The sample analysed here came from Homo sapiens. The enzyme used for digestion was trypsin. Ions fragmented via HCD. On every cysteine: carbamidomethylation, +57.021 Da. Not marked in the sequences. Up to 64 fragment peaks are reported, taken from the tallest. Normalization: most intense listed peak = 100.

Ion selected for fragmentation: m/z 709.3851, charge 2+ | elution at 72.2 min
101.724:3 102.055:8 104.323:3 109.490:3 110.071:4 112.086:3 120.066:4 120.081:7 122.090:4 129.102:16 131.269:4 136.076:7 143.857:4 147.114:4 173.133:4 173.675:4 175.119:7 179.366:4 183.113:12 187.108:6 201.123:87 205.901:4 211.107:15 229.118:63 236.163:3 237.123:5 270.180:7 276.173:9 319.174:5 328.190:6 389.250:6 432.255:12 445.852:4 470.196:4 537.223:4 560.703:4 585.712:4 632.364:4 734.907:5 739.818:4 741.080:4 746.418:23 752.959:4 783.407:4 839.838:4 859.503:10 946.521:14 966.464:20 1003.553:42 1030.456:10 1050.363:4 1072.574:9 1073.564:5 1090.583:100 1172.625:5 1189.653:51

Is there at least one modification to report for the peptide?
Yes: acetylation on the N-terminus.

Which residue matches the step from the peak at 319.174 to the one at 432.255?
The distance between the peaks is 113.081, which fits the residue mass of leucine or isoleucine (L/I), 113.084.

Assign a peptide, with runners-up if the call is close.
(+42.01)-SVVSGSINTVLGSR 0.99

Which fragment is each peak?
102.055 = a1; 112.086 = R-NH3 immonium; 175.119 = y1; 187.108 = int(VS); 201.123 = a2; 211.107 = b2-H2O; 229.118 = b2; 270.180 = int(VLG); 319.174 = y3; 328.190 = b3; 432.255 = y4; 632.364 = y6; 746.418 = y7; 859.503 = y8; 946.521 = y9; 1003.553 = y10; 1072.574 = y11-H2O; 1073.564 = y11-NH3; 1090.583 = y11; 1172.625 = y12-NH3; 1189.653 = y12

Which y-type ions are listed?
y1, y3, y4, y6, y7, y8, y9, y10, y11 and y12.

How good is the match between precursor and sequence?
The theoretical value, m/z 709.3859, yields a relative error of -1.1 ppm.

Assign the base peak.
m/z 1090.583 = y11; the last 11 residues (SGSINTVLGSR), charge 1+.